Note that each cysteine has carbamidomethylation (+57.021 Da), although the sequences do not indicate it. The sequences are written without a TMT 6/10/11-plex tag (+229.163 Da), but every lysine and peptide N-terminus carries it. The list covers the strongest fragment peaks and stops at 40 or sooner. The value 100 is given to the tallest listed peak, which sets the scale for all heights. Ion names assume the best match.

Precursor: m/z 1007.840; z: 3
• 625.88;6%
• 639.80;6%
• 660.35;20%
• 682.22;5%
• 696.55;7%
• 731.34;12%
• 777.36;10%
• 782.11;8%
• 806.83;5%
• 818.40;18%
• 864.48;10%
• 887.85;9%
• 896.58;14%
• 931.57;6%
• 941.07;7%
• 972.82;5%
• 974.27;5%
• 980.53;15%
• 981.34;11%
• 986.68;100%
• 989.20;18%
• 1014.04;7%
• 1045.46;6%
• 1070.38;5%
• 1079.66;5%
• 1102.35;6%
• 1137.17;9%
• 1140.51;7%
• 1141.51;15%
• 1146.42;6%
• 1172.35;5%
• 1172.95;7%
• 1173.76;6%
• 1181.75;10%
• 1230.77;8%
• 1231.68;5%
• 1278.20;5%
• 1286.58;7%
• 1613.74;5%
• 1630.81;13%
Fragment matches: [(660.35, "y5"), (731.34, "y6 +A"), (818.40, "y7 +S"), (931.57, "y8 +L"), (1045.46, "y9 +N"), (1230.77, "y11 +GQ"), (1630.81, "y15"), (941.07, "y17^2 +HL"), (1079.66, "y19^2 +YN"), (777.36, "b5"), (864.48, "b6 +S"), (1141.51, "b8 +YN"), (639.80, "b9^2 +H"), (696.55, "b10^2 +L"), (896.58, "b14^2"), (1181.75, "b20^2"), (1286.58, "b22^2 +PL"), (1613.74, "y15-NH3"), (806.83, "y15-H2O^2"), (1137.17, "b19-H2O^2"), (887.85, "b14-NH3^2 or b14-H2O^2"), (989.20, "b16^2 or y18-H2O^2"), (1231.68, "y11 13C")]
First choice: TM(+15.99)SIVSYNHLGNNDGQNLSAPLQFR 0.99
Mods: oxidation on M2; Source protein: Inositol-3-phosphate synthase 1 (Isyna1, Q9JHU9); Position in protein: 326-350; Organism: Mus musculus; Neutral mass: 3020.498 Da; Order not shown by the fragments: T1-V5, Y7-N8, G11-D14, G15-Q16, P21-L22, Q23-R25

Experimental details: Species in the dataset: Homo sapiens and Mus musculus. The study asks how the CTLH (GID) ubiquitin ligase complex, directed by YPEL5, eliminates RNA-regulatory proteins during late erythropoiesis. These runs are the 12 basic reversed-phase fractions of one TMT-multiplexed proteomics experiment on sorted blood reticulocytes, apparently comparing mice deficient in UBE2H or MAEA (CTLH pathway components) with controls. Experimental condition: material: sorted blood reticulocytes; method: TMT multiplexed, SPS-MS3 with FAIMS; fraction: BPRP fraction 12. Cleaved with trypsin. Precursor fragmentation: CID. Low-resolution MS/MS; allow 0.5 m/z on fragment masses.